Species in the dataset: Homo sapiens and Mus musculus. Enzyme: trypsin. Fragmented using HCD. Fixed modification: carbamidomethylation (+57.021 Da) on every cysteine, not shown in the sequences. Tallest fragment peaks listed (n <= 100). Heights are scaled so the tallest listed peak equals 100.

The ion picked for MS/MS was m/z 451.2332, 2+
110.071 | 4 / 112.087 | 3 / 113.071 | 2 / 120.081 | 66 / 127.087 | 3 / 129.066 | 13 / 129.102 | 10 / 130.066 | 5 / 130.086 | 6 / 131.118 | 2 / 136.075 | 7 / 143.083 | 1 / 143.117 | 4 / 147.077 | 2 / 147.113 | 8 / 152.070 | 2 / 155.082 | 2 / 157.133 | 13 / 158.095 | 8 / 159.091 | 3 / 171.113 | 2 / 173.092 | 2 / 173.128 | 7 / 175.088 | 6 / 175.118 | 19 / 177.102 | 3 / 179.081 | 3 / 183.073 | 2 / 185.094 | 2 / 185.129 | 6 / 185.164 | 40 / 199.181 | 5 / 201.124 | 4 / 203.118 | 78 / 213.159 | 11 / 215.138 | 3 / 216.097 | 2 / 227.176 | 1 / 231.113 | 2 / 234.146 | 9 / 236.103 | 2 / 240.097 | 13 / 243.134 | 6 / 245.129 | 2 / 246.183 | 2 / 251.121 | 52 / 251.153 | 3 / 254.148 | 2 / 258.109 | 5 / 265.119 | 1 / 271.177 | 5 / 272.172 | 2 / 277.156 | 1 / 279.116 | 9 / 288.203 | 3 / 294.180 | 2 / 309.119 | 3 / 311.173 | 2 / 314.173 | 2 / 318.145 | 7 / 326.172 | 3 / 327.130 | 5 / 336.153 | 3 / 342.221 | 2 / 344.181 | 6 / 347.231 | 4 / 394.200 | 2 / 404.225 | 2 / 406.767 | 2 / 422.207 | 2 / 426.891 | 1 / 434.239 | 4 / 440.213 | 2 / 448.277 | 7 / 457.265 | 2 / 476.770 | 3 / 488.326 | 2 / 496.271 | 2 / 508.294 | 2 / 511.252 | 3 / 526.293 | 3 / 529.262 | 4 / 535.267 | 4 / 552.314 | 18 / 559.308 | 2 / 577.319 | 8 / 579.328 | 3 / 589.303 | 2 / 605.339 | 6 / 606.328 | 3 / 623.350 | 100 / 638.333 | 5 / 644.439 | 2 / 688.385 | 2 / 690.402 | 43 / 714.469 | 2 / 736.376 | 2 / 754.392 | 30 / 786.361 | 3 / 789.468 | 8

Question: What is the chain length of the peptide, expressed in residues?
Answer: Peptide length = 7 residues.

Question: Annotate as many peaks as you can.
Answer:
y1: 175.118
y2: 288.203
y4: 552.314
y5: 623.350
y6: 754.392
b2: 279.116
y2-NH3: 271.177
y3-NH3: 434.239
y5-H2O: 605.339
y5-NH3: 606.328
y6-H2O: 736.376
a2: 251.121
int(AT-H2O): 155.082
int(AT): 173.092
int(TY): 265.119
int(YL): 277.156
int(ATY-H2O): 318.145
int(ATY): 336.153
imm(R-NH3): 112.087
imm(F): 120.081
imm(Y): 136.075

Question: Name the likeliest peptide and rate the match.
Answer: FMATYLR
ID confidence: very high

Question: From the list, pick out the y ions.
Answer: y1, y2, y4, y5 and y6.

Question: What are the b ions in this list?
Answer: b2.

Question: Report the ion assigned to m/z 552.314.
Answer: m/z 552.314 is due to y4, that is, the last 4 residues (TYLR), charge 1+.

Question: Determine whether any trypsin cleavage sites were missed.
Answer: No site was missed.